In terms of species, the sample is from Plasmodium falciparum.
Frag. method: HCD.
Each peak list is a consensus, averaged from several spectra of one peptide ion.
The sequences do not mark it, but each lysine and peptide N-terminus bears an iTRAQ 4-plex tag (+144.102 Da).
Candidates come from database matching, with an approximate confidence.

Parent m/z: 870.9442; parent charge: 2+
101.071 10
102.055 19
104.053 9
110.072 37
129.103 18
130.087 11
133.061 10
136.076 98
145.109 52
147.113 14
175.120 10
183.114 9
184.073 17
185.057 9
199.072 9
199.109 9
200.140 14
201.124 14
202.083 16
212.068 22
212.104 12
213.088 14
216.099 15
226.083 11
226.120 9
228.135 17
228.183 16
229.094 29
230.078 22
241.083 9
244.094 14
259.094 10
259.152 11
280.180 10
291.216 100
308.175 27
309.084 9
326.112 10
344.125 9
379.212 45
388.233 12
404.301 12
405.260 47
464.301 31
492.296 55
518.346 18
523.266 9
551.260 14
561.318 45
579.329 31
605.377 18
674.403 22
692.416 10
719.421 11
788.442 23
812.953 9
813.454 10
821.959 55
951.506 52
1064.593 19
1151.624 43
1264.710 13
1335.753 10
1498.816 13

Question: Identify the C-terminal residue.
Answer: Lysine (K)

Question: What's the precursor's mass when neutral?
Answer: In daltons, 1739.874, from (m/z − 1.00728) × 2.

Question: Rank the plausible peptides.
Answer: YALSLYS(ph)NSLNK
How sure: secure

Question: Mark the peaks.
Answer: Y immonium = 136.076 | whole tag = 145.109 | int(LS-H2O) = 183.114 | int(NS-H2O) = 184.073 | int(LN-CO) = 200.140 | int(LS) = 201.124 | int(NS) = 202.083 | int(LN) = 228.135 | a1 = 280.180 | y1 = 291.216 | b1 = 308.175 | b2 = 379.212 | y2-NH3 = 388.233 | y2 = 405.260 | a3 = 464.301 | b3 = 492.296 | y3 = 518.346 | b4-H2O = 561.318 | b4 = 579.329 | y4 = 605.377 | b5-H2O = 674.403 | b5 = 692.416 | y5 = 719.421 | y6-H3PO4 = 788.442 | parent-H3PO4++ = 821.959 | y7-H3PO4 = 951.506 | y8-H3PO4 = 1064.593 | y9-H3PO4 = 1151.624 | y10-H3PO4 = 1264.710 | y11-H3PO4 = 1335.753